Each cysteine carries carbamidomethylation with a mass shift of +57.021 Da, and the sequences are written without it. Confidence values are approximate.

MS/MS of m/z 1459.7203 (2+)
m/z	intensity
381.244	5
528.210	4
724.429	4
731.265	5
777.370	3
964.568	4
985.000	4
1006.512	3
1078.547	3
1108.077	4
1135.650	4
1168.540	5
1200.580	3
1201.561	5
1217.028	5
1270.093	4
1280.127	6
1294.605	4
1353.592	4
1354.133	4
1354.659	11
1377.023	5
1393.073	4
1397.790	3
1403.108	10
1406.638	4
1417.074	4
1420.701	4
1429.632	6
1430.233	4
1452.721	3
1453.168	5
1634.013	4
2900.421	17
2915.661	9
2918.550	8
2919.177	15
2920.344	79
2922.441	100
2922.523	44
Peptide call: IVPAVNQIEFHPGYWQPELTEYCK
Estimated probability: 0.60
Observed mass: 2917.426 Da
Fragment matches:
381.244: b4
1353.592: y10

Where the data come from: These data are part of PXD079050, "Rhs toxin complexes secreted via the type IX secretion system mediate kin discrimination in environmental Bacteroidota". organism=Chryseobacterium nematophagum. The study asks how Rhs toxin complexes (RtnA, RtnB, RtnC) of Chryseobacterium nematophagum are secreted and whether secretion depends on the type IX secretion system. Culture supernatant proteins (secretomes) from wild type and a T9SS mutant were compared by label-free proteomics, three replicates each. Conditions of this sample: material: culture supernatant (secreted proteins); time: overnight culture; extract: TCA precipitation. Proteolytic enzyme: trypsin. Instrument = timsTOF HT.